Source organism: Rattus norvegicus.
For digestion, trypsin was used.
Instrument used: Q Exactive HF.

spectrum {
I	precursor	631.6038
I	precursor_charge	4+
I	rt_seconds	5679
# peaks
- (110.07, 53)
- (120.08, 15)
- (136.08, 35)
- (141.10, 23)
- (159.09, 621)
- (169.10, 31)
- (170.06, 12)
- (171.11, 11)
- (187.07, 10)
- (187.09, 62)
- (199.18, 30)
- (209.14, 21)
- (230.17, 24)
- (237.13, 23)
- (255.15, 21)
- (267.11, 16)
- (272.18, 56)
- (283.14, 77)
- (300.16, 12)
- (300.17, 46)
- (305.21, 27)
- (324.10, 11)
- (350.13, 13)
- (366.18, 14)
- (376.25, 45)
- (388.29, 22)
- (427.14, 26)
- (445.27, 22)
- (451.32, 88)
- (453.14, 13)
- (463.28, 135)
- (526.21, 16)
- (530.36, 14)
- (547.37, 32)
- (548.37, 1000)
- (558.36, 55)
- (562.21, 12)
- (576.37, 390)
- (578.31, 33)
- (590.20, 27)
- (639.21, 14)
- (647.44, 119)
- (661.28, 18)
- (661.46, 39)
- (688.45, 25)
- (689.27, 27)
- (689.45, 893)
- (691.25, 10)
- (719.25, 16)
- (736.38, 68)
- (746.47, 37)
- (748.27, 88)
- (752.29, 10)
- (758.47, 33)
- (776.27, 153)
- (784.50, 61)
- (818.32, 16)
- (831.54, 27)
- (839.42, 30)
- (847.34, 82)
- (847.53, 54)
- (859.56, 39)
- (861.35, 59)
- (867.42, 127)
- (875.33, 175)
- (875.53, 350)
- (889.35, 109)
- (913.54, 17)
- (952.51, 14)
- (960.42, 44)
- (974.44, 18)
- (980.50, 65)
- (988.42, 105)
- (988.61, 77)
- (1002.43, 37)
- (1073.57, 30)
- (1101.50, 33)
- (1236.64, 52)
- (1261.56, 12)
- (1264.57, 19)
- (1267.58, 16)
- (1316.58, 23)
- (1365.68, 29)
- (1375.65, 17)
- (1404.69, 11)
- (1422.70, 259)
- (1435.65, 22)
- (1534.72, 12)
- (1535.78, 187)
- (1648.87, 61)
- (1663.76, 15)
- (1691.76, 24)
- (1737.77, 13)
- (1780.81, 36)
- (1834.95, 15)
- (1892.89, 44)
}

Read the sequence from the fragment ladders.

The 4+ precursor ion, m/z 631.6038, has neutral mass 2522.386 Da.

y series from the C-terminal end, starting value H2O + H+ (19.018):
y1 451.32: +432.30 = K(+304.21)
y2 548.37: +97.05 = P
y3 647.44: +99.07 = V
y4 784.50: +137.06 = H
y5 913.54: +129.04 = E
y6 1073.57: +160.03 = C(+57.02)
y7 1236.64: +163.07 = Y
y8 1365.68: +129.04 = E
y9 1422.70: +57.02 = G
y10 1535.78: +113.08 = L/I
y11 1648.87: +113.09 = L/I
y12 1834.95: +186.08 = W
Intact peptide (MH+) less the final y ion: 688.44 = a gap, not read here

Starting from a proton (1.007), the b series reads from the N-terminus:
b1 376.25: +375.24 = A with the terminal +304.21
b2 463.28: +87.03 = S
b3 576.37: +113.09 = L/I
b4 689.45: +113.08 = L/I
b5 875.53: +186.08 = W
b6 988.61: +113.08 = L/I

matched_peptide = (tmtpro)-ASILWLIGEYC(cam)EHVPK(tmtpro); calculated_mass = 2522.385 Da. Caveat: nothing in these steps tells L from I.

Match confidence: near certain
Ion assignments: 451.32 = y(1), 548.37 = y(2), 647.44 = y(3), 784.50 = y(4), 913.54 = y(5), 1073.57 = y(6), 1236.64 = y(7), 1365.68 = y(8), 1422.70 = y(9), 1535.78 = y(10), 1648.87 = y(11), 1834.95 = y(12), 376.25 = b(1), 463.28 = b(2), 576.37 = b(3), 689.45 = b(4), 875.53 = b(5), 988.61 = b(6), 530.36 = y(2)-H2O, 1404.69 = y(9)-H2O, 445.27 = b(2)-H2O, 558.36 = b(3)-H2O, 661.46 = a(4), 847.53 = a(5), 171.11 = IG internal, 187.07 = GE internal, 209.14 = HV-CO internal, 237.13 = HV internal, 267.11 = EH internal, 272.18 = LW-CO internal, 300.16 = IGE internal, 300.17 = LW internal, 324.10 = YC(cam) internal, 350.13 = GEY internal, 366.18 = EHV internal, 427.14 = C(cam)EH internal, 453.14 = EYC(cam) internal, 526.21 = C(cam)EHV internal, 590.20 = YC(cam)EH internal, 110.07 = immonium H, 136.08 = immonium Y, 159.09 = immonium W, 305.21 = cleaved tag